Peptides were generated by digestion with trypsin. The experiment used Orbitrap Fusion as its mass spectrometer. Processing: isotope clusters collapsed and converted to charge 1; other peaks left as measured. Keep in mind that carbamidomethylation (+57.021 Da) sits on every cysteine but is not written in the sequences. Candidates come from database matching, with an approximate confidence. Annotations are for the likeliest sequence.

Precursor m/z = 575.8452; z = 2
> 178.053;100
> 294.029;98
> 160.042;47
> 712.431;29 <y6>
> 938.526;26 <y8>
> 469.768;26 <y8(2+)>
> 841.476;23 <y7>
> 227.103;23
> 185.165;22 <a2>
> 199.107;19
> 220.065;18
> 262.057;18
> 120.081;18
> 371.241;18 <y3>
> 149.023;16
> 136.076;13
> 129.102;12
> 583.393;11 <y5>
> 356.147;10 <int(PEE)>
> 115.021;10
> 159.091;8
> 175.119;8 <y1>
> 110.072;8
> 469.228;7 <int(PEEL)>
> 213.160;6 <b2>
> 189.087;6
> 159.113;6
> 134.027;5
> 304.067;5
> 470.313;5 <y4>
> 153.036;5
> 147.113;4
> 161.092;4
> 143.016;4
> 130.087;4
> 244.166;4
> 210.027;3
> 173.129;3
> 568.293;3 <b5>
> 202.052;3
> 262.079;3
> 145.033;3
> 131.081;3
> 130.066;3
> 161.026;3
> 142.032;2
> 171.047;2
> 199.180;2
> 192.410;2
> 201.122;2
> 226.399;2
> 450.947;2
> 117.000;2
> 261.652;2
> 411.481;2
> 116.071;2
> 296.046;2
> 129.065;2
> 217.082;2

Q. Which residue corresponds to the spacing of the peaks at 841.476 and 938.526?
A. The gap comes to 97.050. The residue that fits is proline (P), residue mass 97.053.

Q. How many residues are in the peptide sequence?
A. Its length is 10 residues.

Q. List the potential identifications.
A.
#1 LVPEELVPVR - almost certain

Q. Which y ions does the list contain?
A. y1, y3, y4, y5, y6, y7 and y8.

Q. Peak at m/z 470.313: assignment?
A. Assignment for m/z 470.313: y4, i.e. the last 4 residues (VPVR), charge 1+.